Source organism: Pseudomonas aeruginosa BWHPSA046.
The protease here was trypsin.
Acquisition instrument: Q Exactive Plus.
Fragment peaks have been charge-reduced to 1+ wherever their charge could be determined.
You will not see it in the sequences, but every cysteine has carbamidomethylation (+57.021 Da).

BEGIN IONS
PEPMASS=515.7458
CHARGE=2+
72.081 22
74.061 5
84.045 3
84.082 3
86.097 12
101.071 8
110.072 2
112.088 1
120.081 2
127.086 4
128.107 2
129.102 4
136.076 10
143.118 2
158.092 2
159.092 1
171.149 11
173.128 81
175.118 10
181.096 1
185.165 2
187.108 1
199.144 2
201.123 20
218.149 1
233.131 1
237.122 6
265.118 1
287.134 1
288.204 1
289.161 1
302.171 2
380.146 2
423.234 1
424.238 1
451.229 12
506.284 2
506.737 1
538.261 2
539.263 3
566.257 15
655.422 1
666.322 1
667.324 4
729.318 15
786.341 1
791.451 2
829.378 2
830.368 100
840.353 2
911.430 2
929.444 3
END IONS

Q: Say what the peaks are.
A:
175.12 → y1 +R
451.23 → y3 +FE
566.26 → y4 +D
729.32 → y5 +Y
830.37 → y6 +T
929.44 → y7 +V
201.12 → b2 +TV
302.17 → b3 +T
158.09 → y1-NH3
287.13 → y2-NH3
911.43 → y7-H2O
74.06 → a1
173.13 → a2
506.74 → parent-H2O++
237.12 → internal-TY-CO
265.12 → internal-TY
380.15 → internal-TYD
72.08 → V immonium
84.05 → E-H2O immonium
112.09 → R-NH3 immonium
120.08 → F immonium
136.08 → Y immonium

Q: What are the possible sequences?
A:
1) TVTYDFER (almost certain)

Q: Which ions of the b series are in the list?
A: b2 and b3.